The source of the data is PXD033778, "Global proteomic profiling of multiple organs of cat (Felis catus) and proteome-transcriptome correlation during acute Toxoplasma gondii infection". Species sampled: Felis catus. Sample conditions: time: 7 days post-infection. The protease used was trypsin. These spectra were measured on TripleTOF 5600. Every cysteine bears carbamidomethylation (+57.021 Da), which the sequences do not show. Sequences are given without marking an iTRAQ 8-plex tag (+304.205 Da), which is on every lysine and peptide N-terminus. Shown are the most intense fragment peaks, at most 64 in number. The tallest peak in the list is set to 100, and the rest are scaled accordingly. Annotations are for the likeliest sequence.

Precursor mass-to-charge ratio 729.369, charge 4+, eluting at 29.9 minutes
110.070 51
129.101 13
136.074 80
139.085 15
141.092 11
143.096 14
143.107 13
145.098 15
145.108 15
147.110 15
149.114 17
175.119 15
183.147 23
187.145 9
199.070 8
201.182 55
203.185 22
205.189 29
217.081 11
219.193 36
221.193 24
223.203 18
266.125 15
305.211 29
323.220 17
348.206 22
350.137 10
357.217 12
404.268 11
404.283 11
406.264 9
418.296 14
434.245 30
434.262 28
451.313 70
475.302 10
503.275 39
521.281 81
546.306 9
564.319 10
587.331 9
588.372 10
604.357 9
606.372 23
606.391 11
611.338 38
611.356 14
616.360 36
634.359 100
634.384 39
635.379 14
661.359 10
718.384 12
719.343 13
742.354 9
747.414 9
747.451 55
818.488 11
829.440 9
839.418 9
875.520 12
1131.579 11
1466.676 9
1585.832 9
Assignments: 451.313 (y1 +K), 611.356 (y2 +C), 1466.676 (y9), 434.262 (b1 +E), 521.281 (b2 +S), 634.359 (b3 +L), 747.451 (b4 +I), 818.488 (b5 +A), 875.520 (b6 +G), 1585.832 (b12), 503.275 (b2-H2O), 616.360 (b3-H2O), 406.264 (a1), 606.372 (a3), 719.343 (internal PLHQEN), 110.070 (Imm-H), 305.211 (whole tag)
Assignment: ESLIAGSEFPLHQENSEMCK (0.90)
PTMs: only the fixed ones
Chemical formula: C111[13C]14H200N32[15N]2O41S2
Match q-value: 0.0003
Organism: Felis catus
Order not fixed by the main ion series: S7-L11, Q13-M18